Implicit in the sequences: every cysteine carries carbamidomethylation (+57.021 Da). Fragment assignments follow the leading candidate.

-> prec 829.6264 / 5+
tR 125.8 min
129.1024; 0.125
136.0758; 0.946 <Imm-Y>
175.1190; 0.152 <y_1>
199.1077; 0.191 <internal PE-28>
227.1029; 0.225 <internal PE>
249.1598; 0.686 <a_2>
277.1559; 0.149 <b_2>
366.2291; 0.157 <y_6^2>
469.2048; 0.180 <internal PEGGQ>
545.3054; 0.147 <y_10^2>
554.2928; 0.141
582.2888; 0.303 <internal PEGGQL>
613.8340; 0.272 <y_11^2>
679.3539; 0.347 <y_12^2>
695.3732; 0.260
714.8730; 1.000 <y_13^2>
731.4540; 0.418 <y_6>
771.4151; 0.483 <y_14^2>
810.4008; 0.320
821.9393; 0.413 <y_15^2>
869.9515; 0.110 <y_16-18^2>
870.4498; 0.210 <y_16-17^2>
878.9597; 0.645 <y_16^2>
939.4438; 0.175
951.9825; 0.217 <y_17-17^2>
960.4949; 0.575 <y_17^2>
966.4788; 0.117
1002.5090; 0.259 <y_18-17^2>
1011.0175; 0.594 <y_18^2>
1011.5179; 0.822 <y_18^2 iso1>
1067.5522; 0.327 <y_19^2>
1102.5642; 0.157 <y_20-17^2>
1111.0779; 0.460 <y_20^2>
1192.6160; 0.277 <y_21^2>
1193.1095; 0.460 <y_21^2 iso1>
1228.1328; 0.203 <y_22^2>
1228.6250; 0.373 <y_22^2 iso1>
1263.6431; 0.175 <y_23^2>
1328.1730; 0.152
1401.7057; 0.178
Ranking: {"LYPEGGQLLDEKFQAAYSLTYNTIAMHSGVDTSVLRR": "good"}
Modified residues: none
Elemental formula: C184H287N49O58S
Theoretical neutral mass: 4143.0735 Da
Cleavages seen: 17 of 36
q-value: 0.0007
Protein match: Sestrin-2 (SESN2, P58004)
Protein's organism: Homo sapiens
Precursor neutral mass: 4143.096 Da
Order taken from the database: L1-Y2, P3-Q14, S28-D31, T32-R36

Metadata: The sample material stems from Homo sapiens. Sample conditions: strain: HepG2; material: cell lysate; extract: anti-Flag pull-down; time: 24 h after adenovirus. Enzyme: trypsin. Acquisition details: instrument Orbitrap Fusion, fragmentation HCD.